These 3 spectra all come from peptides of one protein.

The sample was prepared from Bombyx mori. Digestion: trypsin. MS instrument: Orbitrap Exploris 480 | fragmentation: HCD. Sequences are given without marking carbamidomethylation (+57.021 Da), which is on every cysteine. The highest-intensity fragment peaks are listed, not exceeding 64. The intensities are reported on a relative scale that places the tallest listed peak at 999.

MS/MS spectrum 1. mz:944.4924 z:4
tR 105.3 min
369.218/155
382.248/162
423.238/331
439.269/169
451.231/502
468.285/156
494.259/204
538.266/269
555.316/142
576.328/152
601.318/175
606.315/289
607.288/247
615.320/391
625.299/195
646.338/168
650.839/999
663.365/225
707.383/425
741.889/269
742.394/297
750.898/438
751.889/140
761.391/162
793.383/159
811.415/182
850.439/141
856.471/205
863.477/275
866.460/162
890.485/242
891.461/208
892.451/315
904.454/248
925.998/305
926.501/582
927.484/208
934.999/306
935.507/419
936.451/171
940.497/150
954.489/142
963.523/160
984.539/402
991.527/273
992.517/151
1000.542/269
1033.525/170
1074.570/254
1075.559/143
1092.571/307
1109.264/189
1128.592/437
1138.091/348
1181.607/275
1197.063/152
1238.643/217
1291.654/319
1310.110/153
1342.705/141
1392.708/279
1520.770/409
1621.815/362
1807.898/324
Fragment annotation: 382.248 = y(3) | 439.269 = y(4) | 576.328 = y(5) | 663.365 = y(6) | 863.477 = y(8) | 1000.542 = y(9) | 1128.592 = y(11) | 1291.654 = y(12) | 646.338 = y(12)++ | 1392.708 = y(13) | 1520.770 = y(15) | 1621.815 = y(16) | 811.415 = y(16)++ | 1807.898 = y(17) | 904.454 = y(17)++ | 1138.091 = y(22)++ | 1181.607 = y(23)++ | 451.231 = b(4) | 538.266 = b(5) | 625.299 = b(6) | 793.383 = b(8) | 892.451 = b(9) | 991.527 = b(10) | 1092.571 = b(11) | 615.320 = b(12)++ | 650.839 = b(13)++ | 707.383 = b(14)++ | 750.898 = b(15)++ | 934.999 = b(19)++ | 984.539 = b(20)++ | 423.238 = y(8)-H2O++ | 751.889 = y(15)-H2O++ | 607.288 = b(6)-H2O | 1074.570 = b(11)-H2O | 606.315 = b(12)-H2O++ | 741.889 = b(15)-H2O++ | 890.485 = b(18)-H2O++ | 925.998 = b(19)-H2O++ | 369.218 = internal AISP | 468.285 = internal PAVVT | 742.394 = b(15)-H2O++ isotope | 926.501 = b(19)-H2O++ isotope | 935.507 = b(19)++ isotope
Best match: VDVHSSPAVVTHAISPLSAVWTGATYGAHSISHGHLL
Confidence in the match: 0.99
Other possibilities: -

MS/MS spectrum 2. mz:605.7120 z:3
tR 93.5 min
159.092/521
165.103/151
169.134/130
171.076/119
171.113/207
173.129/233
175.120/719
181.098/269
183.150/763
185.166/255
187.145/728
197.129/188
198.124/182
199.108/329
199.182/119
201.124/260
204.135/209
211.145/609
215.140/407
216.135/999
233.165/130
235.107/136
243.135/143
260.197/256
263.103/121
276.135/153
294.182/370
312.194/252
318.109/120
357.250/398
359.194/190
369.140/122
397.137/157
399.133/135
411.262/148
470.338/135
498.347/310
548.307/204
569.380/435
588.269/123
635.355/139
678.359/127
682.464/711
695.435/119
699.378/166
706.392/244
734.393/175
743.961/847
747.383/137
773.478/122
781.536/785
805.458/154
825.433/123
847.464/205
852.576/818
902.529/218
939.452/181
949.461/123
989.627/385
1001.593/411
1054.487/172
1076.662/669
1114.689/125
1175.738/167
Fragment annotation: 175.120 = y(1) | 498.347 = y(4) | 569.380 = y(5) | 682.464 = y(6) | 781.536 = y(7) | 852.576 = y(8) | 989.627 = y(9) | 1076.662 = y(10) | 1175.738 = y(11) | 695.435 = y(13)++ | 743.961 = y(14)++ | 201.124 = b(2) | 312.194 = b(3)-NH3 | 173.129 = a(2) | 411.262 = internal PTLV | 635.355 = internal PTLVSH
Best match: ISKPTLVSHAVIAPILR
Confidence in the match: 0.99
Other possibilities: -

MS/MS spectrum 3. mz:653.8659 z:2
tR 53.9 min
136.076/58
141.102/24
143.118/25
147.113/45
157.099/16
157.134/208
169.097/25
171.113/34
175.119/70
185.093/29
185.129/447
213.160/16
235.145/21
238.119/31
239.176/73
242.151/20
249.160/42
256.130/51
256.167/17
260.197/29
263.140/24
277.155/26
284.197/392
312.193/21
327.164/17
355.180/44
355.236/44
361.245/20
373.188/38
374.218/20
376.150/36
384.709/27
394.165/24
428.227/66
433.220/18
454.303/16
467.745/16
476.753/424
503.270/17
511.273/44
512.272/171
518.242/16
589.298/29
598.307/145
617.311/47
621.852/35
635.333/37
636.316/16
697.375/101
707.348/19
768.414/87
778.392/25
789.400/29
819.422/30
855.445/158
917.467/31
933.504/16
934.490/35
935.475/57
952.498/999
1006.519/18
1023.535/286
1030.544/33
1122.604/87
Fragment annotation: 175.119 = y(1) | 374.218 = y(3) | 511.273 = y(4) | 598.307 = y(5) | 697.375 = y(6) | 768.414 = y(7) | 384.709 = y(7)++ | 855.445 = y(8) | 428.227 = y(8)++ | 952.498 = y(9) | 476.753 = y(9)++ | 1023.535 = y(10) | 512.272 = y(10)++ | 1122.604 = y(11) | 185.129 = b(2) | 284.197 = b(3) | 355.236 = b(4) | 934.490 = y(9)-H2O | 935.475 = y(9)-NH3 | 467.745 = y(9)-H2O++ | 503.270 = y(10)-H2O++ | 157.134 = a(2) | 141.102 = internal AP-CO | 143.118 = internal VA-CO | 157.099 = internal PS-CO | 169.097 = internal AP | 171.113 = internal VA | 185.093 = internal PS | 213.160 = internal LV | 238.119 = internal APS-H2O | 256.130 = internal APS
Best match: ALVAPSAVSHQAR
Confidence in the match: 0.99
Other possibilities: -

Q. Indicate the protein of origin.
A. Putative cuticle protein (BmorCPH7, C0H6G3).

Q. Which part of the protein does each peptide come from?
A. ALVAPSAVSHQAR (137-149), ISKPTLVSHAVIAPILR (153-169), VDVHSSPAVVTHAISPLSAVWTGATYGAHSISHGHLL (199-235).

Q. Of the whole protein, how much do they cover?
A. 67/306 residues (22%).